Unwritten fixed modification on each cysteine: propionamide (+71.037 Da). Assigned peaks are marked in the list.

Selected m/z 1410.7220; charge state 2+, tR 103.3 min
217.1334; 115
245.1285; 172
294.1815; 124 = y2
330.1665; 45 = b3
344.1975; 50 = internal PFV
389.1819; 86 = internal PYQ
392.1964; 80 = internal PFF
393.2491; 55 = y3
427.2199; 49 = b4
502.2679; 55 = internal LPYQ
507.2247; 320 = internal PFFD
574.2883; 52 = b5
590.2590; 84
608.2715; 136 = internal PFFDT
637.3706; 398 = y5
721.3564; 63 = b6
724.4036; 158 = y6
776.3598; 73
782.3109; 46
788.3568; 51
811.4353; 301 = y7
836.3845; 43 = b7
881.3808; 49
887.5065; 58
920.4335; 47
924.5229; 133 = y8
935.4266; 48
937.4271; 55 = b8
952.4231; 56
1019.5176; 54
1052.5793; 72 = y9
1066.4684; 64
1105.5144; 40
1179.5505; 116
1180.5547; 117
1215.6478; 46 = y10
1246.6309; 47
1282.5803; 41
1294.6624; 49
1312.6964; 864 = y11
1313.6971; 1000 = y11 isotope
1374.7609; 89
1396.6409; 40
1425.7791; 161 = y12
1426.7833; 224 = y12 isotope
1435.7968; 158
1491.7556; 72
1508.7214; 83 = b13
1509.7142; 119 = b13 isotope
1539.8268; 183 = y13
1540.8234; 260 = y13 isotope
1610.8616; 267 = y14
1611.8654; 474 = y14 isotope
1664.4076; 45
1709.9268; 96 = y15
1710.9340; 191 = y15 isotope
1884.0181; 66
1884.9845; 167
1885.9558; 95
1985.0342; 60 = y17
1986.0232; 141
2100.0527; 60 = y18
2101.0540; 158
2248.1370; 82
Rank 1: TDLPFFDTCVANLPYQISSPFVFK, 90%
Modifications: only the fixed ones; Molecular formula: C134H194N28O37S; Calculated mass: 2819.3880 Da; Explained intensity: 72%; Backbone bonds with an ion: 19 of 23; Protein's organism: Homo sapiens; Measured neutral mass: 2819.429 Da

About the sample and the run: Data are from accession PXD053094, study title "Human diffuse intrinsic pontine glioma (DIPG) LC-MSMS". The analysed material came from Homo sapiens. Recorded for this sample: material: anti-Flag immunoprecipitate from whole-cell lysate; extract: Flag affinity pull-down, SDS-PAGE gel bands. Enzymatic digestion was performed using trypsin. Fragmentation was carried out by HCD, with Q Exactive HF as the instrument.